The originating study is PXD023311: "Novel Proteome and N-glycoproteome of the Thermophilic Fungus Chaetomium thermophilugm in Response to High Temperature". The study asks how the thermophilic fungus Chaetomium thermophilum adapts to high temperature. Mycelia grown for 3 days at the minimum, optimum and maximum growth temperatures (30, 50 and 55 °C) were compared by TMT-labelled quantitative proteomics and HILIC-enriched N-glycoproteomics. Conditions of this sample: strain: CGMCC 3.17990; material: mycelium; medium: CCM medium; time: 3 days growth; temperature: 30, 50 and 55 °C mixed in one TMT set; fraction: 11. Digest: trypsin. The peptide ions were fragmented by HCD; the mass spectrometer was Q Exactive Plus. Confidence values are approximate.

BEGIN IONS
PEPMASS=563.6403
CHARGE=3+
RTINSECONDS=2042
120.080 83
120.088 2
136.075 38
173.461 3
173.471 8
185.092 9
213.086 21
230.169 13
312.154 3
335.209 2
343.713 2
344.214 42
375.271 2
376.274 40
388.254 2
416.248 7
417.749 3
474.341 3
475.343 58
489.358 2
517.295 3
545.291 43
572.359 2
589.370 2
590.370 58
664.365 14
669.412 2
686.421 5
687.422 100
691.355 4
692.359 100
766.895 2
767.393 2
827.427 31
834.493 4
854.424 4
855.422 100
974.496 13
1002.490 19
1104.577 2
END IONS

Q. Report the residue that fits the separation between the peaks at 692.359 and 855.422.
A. The spacing comes out at 163.063. That corresponds to tyrosine (Y), residue mass 163.063.

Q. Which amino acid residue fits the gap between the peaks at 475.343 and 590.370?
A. The spacing of 115.027 matches aspartate (D), whose residue mass is 115.027.

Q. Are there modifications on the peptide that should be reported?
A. Yes: a TMT 6/10/11-plex tag on the N-terminus and a TMT 6/10/11-plex tag on K9.

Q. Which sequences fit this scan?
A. [+229.1629]-WEFYFPDVK[+229.1629]
P(correct): 99%

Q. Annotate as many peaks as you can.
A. 376.274 y1, 475.343 y2, 590.370 y3, 687.422 y4, 344.214 y4 2+, 834.493 y5, 417.749 y5 2+, 416.248 b1, 545.291 b2, 692.359 b3, 855.422 b4, 1002.490 b5, 572.359 y3-H2O, 669.412 y4-H2O, 335.209 y4-H2O 2+, 388.254 a1, 517.295 a2, 664.365 a3, 827.427 a4, 974.496 a5, 185.092 internal-PD-CO, 213.086 internal-PD, 312.154 internal-PDV, 120.080 F immonium, 136.075 Y immonium, 230.169 whole tag

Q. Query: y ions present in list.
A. y1, y2, y3, y4 and y5.

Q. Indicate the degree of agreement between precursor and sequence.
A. Theoretical m/z = 563.6411, thus error = -1.5 ppm.